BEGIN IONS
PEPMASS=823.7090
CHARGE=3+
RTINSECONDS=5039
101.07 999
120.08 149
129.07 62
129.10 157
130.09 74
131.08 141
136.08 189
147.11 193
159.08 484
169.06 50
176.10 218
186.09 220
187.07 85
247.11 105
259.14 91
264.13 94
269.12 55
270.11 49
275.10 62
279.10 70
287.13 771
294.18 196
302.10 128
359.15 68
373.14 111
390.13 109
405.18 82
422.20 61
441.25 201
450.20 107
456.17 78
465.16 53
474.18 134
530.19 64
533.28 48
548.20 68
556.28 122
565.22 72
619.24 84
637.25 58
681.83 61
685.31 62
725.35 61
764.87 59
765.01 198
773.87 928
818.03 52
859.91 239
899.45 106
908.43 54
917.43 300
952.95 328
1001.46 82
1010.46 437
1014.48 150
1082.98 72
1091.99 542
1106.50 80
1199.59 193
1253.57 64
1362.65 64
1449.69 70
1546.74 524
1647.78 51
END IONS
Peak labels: 147.11 (y1 +K) | 294.18 (y2 +F) | 441.25 (y3 +F) | 556.28 (y4 +D) | 685.31 (y5 +E) | 899.45 (y7 +TL) | 1014.48 (y8 +D) | 1199.59 (y10 +GK) | 1362.65 (y11 +Y) | 681.83 (y11^2+) | 1449.69 (y12 +S) | 725.35 (y12^2+) | 1546.74 (y13 +P) | 773.87 (y13^2+) | 1647.78 (y14 +T) | 859.91 (y15^2+ +A) | 917.43 (y16^2+ +D) | 952.95 (y17^2+ +A) | 1010.46 (y18^2+ +D) | 1091.99 (y19^2+ +Y) | 159.08 (b2 +TG) | 287.13 (b3 +Q) | 450.20 (b4 +Y) | 565.22 (b5 +D) | 129.10 (y1-H2O) | 130.09 (y1-NH3) | 764.87 (y13-H2O^2+) | 908.43 (y16-H2O^2+) | 1001.46 (y18-H2O^2+) | 1082.98 (y19-H2O^2+) | 269.12 (b3-H2O) | 270.11 (b3-NH3) | 548.20 (b5-NH3) | 619.24 (b6-NH3) | 131.08 (a2) | 259.14 (a3) | 422.20 (a4) | 818.03 (prec-NH3^3+) | 186.09 (GQ internal) | 187.07 (DA internal) | 279.10 (YD internal) | 302.10 (DAD internal) | 359.15 (ADAT internal) | 373.14 (DADA internal) | 405.18 (PSYG internal) | 465.16 (YDAD internal) | 101.07 (immonium Q) | 120.08 (immonium F) | 136.08 (immonium Y)
Proposed peptide: TGQYDADATPSYGKDTLEDFFK (secure)
Modified residues: none | Chemical formula: C110H157N25O40 | Theoretical neutral mass: 2468.1020 Da | Precursor error: +1.3 ppm | Share of listed intensity explained: 87% | Backbone bonds with an ion: 18 of 21 | Observed mass: 2468.105 Da | Order not shown by the fragments: T1-G2, G13-K14, T16-L17

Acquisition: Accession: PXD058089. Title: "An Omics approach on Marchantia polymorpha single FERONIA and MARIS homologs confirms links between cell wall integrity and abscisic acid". The specimen is from Marchantia polymorpha. The protease here was trypsin. MS2 spectra: HCD, acquired on Q Exactive Plus.